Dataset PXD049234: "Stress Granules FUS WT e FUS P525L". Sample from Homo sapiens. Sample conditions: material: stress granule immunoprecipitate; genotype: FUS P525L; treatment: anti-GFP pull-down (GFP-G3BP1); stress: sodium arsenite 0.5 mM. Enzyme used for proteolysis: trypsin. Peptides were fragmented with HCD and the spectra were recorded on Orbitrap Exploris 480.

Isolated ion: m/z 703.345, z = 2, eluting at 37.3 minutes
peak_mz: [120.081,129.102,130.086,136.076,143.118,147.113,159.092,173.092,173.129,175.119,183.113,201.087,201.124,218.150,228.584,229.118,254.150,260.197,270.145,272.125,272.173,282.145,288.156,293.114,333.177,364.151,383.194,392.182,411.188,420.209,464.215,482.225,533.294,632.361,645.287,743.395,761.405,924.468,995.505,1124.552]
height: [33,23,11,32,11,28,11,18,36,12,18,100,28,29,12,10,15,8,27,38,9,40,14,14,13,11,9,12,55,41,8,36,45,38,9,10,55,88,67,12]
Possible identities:
1. [Gln->pyro-Glu]-QVAEAYEVLSDAK - 99%
Chemical formula: C62H96N14O23
Monoisotopic mass: 1404.6773 Da
Backbone bonds with an ion: 10 of 12
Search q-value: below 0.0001
Measured neutral mass: 1404.675 Da
Residues the ladder does not order: Q1-A3
Identified fragments:
  129.10 y1-H2O
  130.09 y1-NH3
  136.08 imm(Y)
  147.11 y1
  173.09 int(AE-CO)
  183.11 a2
  201.09 int(AE)
  201.12 y2-NH3
  218.15 y2
  229.12 int(EV)
  254.15 a3
  272.13 int(AEA)
  282.15 b3
  293.11 int(YE)
  333.18 y3
  364.15 int(EAY)
  383.19 a4
  392.18 int(YEV)
  411.19 b4
  420.21 y4
  464.22 b5-H2O
  482.23 b5
  533.29 y5
  632.36 y6
  645.29 b6
  743.40 y7-H2O
  761.41 y7
  924.47 y8
  995.51 y9
  1124.55 y10